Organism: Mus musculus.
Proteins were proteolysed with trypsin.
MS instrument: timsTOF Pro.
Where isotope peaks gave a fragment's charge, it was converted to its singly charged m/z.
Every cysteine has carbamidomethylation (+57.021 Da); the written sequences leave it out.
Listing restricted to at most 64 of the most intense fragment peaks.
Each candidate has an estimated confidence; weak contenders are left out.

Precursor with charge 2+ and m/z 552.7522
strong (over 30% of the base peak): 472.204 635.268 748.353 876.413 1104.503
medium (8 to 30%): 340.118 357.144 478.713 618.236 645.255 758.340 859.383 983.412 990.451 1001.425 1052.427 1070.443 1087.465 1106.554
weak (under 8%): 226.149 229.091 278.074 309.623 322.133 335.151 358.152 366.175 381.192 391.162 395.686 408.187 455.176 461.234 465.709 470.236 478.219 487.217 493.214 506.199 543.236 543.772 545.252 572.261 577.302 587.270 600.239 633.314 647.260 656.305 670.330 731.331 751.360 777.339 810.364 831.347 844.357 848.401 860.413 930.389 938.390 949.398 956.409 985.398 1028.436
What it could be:
  NNQLYHCR (very strong, 99%)
Mods: only the fixed ones | Chemical formula: C45H69N17O14S | Calculated monoisotopic mass: 1103.4931 Da | Explained intensity: 56% | Bond coverage: 7 of 7 | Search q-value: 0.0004 | From protein: Ciliary microtubule inner protein 2A (Cimip2a, Q9D4K5) | Protein positions: 175-182 | Taxon: Mus musculus | Order taken from the database: none
Peak labels: 335.151 [y2+], 472.204 [y3+], 635.268 [y4+], 748.353 [y5+], 876.413 [y6+], 990.451 [y7+], 229.091 [b2+], 470.236 [b4+], 930.389 [b7+], 455.176 [y3-NH3+], 618.236 [y4-NH3+], 309.623 [y4-NH3++], 731.331 [y5-NH3+], 366.175 [y5-NH3++], 859.383 [y6-NH3+], 487.217 [y7-NH3++], 340.118 [b3-NH3+], 1104.503 [precursor+]